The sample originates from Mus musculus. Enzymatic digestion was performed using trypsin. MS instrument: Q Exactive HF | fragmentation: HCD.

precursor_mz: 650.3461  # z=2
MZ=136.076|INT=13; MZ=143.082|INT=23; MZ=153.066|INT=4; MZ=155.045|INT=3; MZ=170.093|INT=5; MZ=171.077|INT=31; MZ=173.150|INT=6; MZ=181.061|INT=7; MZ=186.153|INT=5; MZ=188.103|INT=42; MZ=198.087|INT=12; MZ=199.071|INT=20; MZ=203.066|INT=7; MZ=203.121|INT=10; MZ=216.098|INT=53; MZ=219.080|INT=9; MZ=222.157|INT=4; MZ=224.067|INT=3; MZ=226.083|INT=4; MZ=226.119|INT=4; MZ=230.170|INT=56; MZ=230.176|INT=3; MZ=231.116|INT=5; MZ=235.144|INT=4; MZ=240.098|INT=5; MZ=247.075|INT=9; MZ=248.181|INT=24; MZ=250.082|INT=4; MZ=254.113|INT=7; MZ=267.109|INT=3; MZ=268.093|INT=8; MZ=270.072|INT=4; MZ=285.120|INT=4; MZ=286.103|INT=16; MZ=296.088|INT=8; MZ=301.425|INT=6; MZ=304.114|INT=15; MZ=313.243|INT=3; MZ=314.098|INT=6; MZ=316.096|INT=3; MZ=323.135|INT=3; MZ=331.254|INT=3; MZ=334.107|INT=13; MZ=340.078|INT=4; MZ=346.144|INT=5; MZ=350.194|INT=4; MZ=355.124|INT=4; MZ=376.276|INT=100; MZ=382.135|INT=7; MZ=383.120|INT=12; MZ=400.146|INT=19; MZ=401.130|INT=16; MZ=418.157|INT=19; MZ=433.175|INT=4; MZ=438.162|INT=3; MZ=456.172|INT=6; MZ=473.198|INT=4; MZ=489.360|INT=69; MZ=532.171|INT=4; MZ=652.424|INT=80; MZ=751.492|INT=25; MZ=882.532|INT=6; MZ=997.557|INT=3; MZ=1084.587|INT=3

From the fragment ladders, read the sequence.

For precursor m/z 650.3461 and charge 2+: neutral mass 1298.678 Da.

In the y series, reading runs from the C-terminus and begins at water plus a proton (19.018):
y1 376.276: +357.258 = K(+229.16)
y2 489.360: +113.084 = L/I
y3 652.424: +163.064 = Y
y4 751.492: +99.068 = V
y5 882.532: +131.040 = M
y6 997.557: +115.025 = D
y7 1084.587: +87.030 = S
From the last y ion to the intact peptide (MH+): 215.10 = a mass that would fit N + T, or Q + S

With a proton (1.007) as the starting point, the b ladder from the N-terminus reads:
b2 216.098: +215.091 = a mass that would fit N + T, or Q + S
b4 418.157: +202.059 = a mass that would fit A + M, or D + S

Combined: <215.091>SDMVYLK[TMT6plex]. These steps give only the mass of each gap. Read L as L or I.

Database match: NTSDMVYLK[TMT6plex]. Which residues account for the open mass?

215.091: NT, 215.091 by calculation
Calculated mass 1298.674 Da; observed 1298.678 Da.

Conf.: high
Fragment ions: [(136.076, "imm. Y"), (188.103, "a2"), (198.087, "b2-18"), (199.071, "b2-17"), (203.066, "internal SD"), (203.121, "internal MV-28"), (216.098, "b2"), (219.080, "internal DM-28"), (230.170, "intact tag"), (231.116, "internal MV"), (247.075, "internal DM"), (285.120, "b3-18"), (286.103, "b3-17"), (304.114, "internal TSD"), (316.096, "internal SDM-18"), (334.107, "internal SDM"), (346.144, "internal DMV"), (376.276, "y1"), (400.146, "b4-18"), (401.130, "b4-17"), (418.157, "b4"), (433.175, "internal SDMV"), (489.360, "y2"), (532.171, "b5-17"), (652.424, "y3"), (751.492, "y4"), (882.532, "y5"), (997.557, "y6"), (1084.587, "y7")]